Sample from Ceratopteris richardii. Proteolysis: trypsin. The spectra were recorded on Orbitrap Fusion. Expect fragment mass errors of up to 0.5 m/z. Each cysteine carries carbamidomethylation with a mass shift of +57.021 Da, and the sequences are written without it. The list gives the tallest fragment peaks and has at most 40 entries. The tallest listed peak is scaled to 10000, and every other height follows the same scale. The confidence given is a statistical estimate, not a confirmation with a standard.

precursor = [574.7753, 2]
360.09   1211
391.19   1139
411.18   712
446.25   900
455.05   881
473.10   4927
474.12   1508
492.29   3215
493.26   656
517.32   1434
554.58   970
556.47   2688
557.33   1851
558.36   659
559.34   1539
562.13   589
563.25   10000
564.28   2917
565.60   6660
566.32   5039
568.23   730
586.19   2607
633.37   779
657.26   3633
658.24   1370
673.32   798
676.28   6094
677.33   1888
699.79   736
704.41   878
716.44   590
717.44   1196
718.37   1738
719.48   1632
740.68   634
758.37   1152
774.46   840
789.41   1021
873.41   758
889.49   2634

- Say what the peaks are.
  [(391.19, "y3 +DTR"), (492.29, "y4 +T"), (563.25, "y5 +A"), (676.28, "y6 +L"), (789.41, "y7 +L"), (517.32, "y9 2+ +DE"), (360.09, "b3 +DDE"), (473.10, "b4 +L"), (586.19, "b5 +L"), (657.26, "b6 +A"), (758.37, "b7 +T"), (873.41, "b8 +D"), (568.23, "b5-H2O"), (565.60, "precursor-H2O 2+"), (474.12, "b4 M+1"), (493.26, "y4 M+1"), (564.28, "y5 M+1"), (658.24, "b6 M+1"), (677.33, "y6 M+1")]

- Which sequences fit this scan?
  1. DDELLATDTR - 99%